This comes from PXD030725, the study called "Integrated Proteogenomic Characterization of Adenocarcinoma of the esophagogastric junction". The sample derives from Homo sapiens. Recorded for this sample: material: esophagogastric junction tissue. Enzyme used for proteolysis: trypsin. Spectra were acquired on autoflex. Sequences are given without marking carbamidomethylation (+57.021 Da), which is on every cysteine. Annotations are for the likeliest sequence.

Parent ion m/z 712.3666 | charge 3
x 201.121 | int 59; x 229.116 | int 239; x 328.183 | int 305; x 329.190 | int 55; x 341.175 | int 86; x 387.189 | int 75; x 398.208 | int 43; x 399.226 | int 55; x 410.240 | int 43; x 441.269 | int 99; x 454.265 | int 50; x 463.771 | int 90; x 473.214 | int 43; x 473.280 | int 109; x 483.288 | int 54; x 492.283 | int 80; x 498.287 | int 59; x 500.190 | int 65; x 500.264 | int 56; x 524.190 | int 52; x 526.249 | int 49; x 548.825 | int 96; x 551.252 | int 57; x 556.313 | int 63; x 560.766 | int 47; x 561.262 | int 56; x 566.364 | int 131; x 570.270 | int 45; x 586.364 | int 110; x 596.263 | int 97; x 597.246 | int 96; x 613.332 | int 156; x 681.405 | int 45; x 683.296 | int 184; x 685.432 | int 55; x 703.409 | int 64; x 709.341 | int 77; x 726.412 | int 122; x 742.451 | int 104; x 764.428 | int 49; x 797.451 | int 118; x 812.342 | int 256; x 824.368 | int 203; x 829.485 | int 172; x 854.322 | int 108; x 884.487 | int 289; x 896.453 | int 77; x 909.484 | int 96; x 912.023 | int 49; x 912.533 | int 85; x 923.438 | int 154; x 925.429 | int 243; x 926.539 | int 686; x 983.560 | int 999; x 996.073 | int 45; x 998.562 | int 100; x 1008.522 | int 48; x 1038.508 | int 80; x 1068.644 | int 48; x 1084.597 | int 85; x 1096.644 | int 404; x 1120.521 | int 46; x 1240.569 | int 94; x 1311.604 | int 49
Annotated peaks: y4 = 556.31, y5 +G = 613.33, y6 +L = 726.41, y7 +A = 797.45, y7++ = 399.23, y8 +S = 884.49, y10 +SL = 1084.60, b5 = 596.26, b6 +L = 709.34, b7 +D = 824.37, b8 +V = 923.44, b9++ +Q = 526.25, b10-H2O = 1120.52, b10-H2O++ = 560.77, b10-NH3++ = 561.26, int(LDV) = 328.18
Sequence: LCHNALDVQSLSALGFVYK [very strong, 99%]
Modifications: only the fixed ones
Chemical formula: C96H151N25O28S
Calculated mass: 2134.0881 Da
Error: -4.7 ppm
Intensity explained: 24%
Bonds covered: 10 of 18
Organism: Homo sapiens
Apparently also in the isolation window: THTCPPCPAPELLGGPSVFLFPPKPK (4+, m/z 711.86): b4 = 500.19, y5 = 566.36, b5 = 597.25, b7 = 854.32